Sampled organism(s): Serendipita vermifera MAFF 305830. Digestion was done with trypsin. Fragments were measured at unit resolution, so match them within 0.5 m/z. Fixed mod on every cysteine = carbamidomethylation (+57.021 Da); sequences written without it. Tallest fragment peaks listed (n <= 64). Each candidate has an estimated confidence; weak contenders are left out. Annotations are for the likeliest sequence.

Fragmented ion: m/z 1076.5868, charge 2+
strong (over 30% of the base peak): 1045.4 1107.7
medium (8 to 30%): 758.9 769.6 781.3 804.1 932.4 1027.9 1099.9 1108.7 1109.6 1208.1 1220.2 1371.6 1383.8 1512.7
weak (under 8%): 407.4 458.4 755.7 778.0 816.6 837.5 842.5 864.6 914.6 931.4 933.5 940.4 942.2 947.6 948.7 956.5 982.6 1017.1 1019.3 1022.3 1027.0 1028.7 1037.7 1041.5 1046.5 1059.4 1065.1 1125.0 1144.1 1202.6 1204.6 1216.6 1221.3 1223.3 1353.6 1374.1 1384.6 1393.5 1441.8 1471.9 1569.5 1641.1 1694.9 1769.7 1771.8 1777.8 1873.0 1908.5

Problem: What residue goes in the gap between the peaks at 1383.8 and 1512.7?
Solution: Observed difference: 128.9. Matching residue: glutamate (E). Residue mass: 129.0.

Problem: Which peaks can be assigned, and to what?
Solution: 458.4 is y4, 781.3 is y7 +PLI, 1107.7 is y10 +PND, 1383.8 is y12 +YL, 1512.7 is y13 +E, 1769.7 is y16 +EAG, 942.2 is y17++ +I, 1027.0 is y19++ +GI, 769.6 is b8, 932.4 is b9 +Y, 1045.4 is b10 +L, 1371.6 is b13 +PND, 1694.9 is b16 +PLI, 1202.6 is y11-H2O, 914.6 is b9-H2O, 1353.6 is b13-H2O, 933.5 is b9 13C, 1046.5 is b10 13C, 1108.7 is y10 13C, 1384.6 is y12 13C

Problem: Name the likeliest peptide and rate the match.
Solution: {"VGIIEAGEYLPNDPLIDVPK": "99%"}

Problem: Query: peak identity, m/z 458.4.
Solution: For m/z 458.4, the assignment is y4: the last 4 residues (DVPK), charge 1+.